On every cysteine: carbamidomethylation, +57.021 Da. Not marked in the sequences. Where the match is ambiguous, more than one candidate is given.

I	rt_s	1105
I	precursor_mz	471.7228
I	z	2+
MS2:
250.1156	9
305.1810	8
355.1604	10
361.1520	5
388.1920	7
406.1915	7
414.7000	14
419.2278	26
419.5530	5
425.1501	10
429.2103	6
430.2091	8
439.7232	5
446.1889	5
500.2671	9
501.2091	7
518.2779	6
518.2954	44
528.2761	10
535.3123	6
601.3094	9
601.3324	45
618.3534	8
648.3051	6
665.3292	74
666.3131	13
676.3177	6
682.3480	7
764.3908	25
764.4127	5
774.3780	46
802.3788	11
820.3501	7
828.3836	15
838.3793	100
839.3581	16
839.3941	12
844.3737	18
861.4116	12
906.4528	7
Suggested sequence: NYM[+15.9949]VNSAK [confident]
Precursor error: +3.6 ppm; Cleavages seen: 5 of 7; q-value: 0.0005; Observed mass: 941.431 Da
Fragment assignments:
y3: 305.1810
y4: 419.2278
y5: 518.2954
y6: 665.3292
y7: 828.3836
y7²⁺: 414.7000
b3: 425.1501
y6-CH4SO: 601.3324
y6-NH3: 648.3051
y7-CH4SO: 764.3908
y7-NH3²⁺: 406.1915
b3-CH4SO: 361.1520
a2: 250.1156
prec-CH4SO²⁺: 439.7232

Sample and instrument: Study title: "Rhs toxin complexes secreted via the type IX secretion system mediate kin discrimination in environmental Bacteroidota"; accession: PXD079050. The sample under study is from Chryseobacterium nematophagum. Experimental condition: material: culture supernatant (secreted proteins); genotype: wild type; time: overnight culture; extract: TCA precipitation. The proteins were cleaved with trypsin. The experiment used timsTOF HT as its mass spectrometer.